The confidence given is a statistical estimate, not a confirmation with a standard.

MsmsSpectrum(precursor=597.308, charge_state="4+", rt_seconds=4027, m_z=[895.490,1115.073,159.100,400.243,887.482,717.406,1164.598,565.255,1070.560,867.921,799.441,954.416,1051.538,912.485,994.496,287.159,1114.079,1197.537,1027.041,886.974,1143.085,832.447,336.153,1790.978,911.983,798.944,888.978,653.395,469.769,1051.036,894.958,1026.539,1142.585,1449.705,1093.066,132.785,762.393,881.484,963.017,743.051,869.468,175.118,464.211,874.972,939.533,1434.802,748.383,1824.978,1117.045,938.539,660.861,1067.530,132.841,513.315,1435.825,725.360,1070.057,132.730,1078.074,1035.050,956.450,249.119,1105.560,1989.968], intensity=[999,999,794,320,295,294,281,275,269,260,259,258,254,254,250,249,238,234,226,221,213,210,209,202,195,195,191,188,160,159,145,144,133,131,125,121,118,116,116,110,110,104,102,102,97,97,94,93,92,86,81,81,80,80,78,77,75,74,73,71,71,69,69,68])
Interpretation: SGSSQTEPYLERPSPTRPLQR
Confidence: firm
Elemental formula: C101H164N32O35 | Calculated monoisotopic mass: 2385.2037 Da | Explained intensity: 55% | Cleavages seen: 12 of 20 | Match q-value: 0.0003 | Protein: DENN domain-containing protein 4B (Dennd4b, Q3U1Y4) | Position in protein: 917-937 | Taxon: Mus musculus | Precursor neutral mass: 2385.203 Da
Assignments:
| m/z | ion |
|---|---|
| 1115.073 | c20(2+) |
| 159.100 | z1 |
| 400.243 | z3 |
| 717.406 | z12(2+) |
| 565.255 | c6 |
| 867.921 | c16(2+) |
| 799.441 | z13(2+) iso1 |
| 954.416 | c9 |
| 1051.538 | c19(2+) iso1 |
| 912.485 | z15(2+) iso1 |
| 994.496 | c18(2+) |
| 287.159 | z2 |
| 1027.041 | z17(2+) iso1 |
| 336.153 | c4 |
| 911.983 | z15(2+) |
| 798.944 | z13(2+) |
| 653.395 | z5 |
| 469.769 | z8(2+) |
| 1051.036 | c19(2+) |
| 1026.539 | z17(2+) |
| 1449.705 | c13 |
| 175.118 | y1 |
| 464.211 | c5 |
| 939.533 | z8+H |
| 938.539 | z8 |
| 660.861 | z11(2+) |
| 513.315 | y4 |
| 725.360 | c13(2+) |
| 1070.057 | z18(2+) |
| 249.119 | c3 |

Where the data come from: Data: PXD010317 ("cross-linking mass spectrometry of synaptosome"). Origin (species): Mus musculus. Recorded for this sample: run type: fraction series; strain: C57BL/6; material: hippocampus; extract: synaptosome fraction; treatment: DSSO cross-linking; fraction: SCX fraction 17. The protein sample was treated with trypsin for digestion. Setup: LTQ Orbitrap Elite, ETD.